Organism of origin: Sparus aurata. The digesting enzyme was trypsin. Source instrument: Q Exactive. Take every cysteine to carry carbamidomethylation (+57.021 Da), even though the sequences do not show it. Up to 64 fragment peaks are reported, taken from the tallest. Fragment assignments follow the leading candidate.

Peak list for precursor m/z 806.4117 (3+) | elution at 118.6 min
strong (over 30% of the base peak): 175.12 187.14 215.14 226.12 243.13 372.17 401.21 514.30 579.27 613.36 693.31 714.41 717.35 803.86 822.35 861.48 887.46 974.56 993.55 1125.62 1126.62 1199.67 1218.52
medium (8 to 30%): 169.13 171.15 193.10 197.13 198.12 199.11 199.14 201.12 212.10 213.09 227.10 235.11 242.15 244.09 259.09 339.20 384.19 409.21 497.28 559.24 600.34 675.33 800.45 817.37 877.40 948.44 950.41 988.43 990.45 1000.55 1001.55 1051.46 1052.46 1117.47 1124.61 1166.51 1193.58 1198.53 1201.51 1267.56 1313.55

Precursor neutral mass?
By the relation M = (m/z − 1.00728) × 3, M is 2416.213 Da.

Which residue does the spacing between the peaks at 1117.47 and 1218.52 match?
The gap amounts to 101.05; the matching residue is threonine (T) at residue mass 101.05.

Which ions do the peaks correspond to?
y1 +R (175.12); y3 +PE (401.21); y4 +L (514.30); y5 +V (613.36); y6 +T (714.41); y7 +F (861.48); y8 +L (974.56); y10 +PQ (1199.67); y10^2 (600.34); b7 (817.37); b9 +GN (988.43); b10 +E (1117.47); b10^2 (559.24); b11 +T (1218.52); y3-17 (384.19); b11-17 (1201.51); internal-PQL (339.20); internal-IEE (372.17)

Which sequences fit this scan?
KIEEAMDGNETPQLFTVLPER (prob. 0.90)

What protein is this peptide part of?
Splicing factor 3b, subunit 2 (SF3B2, A0A671VAC5), residues 756 to 776.

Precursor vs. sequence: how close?
theoretical_mz=806.4054; error=+7.8 ppm.

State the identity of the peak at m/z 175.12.
It is y1 at m/z 175.12: the last residue (R), charge 1+.